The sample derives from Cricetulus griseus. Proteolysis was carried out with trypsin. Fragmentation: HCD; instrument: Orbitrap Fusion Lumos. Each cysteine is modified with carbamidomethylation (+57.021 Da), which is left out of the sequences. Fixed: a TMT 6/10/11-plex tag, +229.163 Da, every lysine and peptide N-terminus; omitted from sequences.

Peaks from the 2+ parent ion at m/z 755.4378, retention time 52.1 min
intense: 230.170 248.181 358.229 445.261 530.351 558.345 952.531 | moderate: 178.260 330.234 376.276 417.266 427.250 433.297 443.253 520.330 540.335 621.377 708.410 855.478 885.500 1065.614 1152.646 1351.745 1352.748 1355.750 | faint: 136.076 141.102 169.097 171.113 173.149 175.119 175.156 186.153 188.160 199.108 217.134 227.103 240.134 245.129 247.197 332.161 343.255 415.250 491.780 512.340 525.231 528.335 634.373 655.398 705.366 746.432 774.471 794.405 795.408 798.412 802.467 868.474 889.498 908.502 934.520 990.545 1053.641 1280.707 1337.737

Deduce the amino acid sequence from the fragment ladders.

The precursor at m/z 755.4378, charge 2+, has a neutral mass of 1508.861 Da.

Beginning at water plus a proton (19.018), read the y ions from the C-terminus:
y1 376.276: +357.258 = K(+229.16)
y2 433.297: +57.021 = G
y3 520.330: +87.033 = S
y4 621.377: +101.047 = T
y5 708.410: +87.033 = S
y6 855.478: +147.068 = F
y7 952.531: +97.053 = P
y8 1065.614: +113.083 = L/I
y9 1152.646: +87.032 = S
Mass difference, last y ion to MH+: 357.22 = Q with the terminal +229.16

The b-ion series, read from the N-terminus, with a start of 1.007 (one proton):
b1 358.229: +357.222 = Q with the terminal +229.16
b2 445.261: +87.032 = S
b3 558.345: +113.084 = L/I
b4 655.398: +97.053 = P
b5 802.467: +147.069 = F
b6 889.498: +87.031 = S
b7 990.545: +101.047 = T
From the final b ion to the full peptide (MH+, water subtracted): 501.31 = an unassigned stretch

The peptide matched here is QSLPFSTSGK; its mass is calculated as 1508.860 Da. These steps cannot tell L from I.

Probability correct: 0.99
Peak assignments: 217.13: internal PF-CO, 230.17: cleaved tag, 245.13: internal PF, 330.23: a1, 332.16: internal PFS, 358.23: b1, 376.28: y1, 417.27: a2, 427.25: b2-H2O, 433.30: y2, 445.26: b2, 520.33: y3, 530.35: a3, 540.34: b3-H2O, 558.35: b3, 621.38: y4, 655.40: b4, 708.41: y5, 746.43: parent-H2O^2+, 774.47: a5, 802.47: b5, 855.48: y6, 889.50: b6, 934.52: y7-H2O, 952.53: y7, 990.55: b7, 1065.61: y8, 1152.65: y9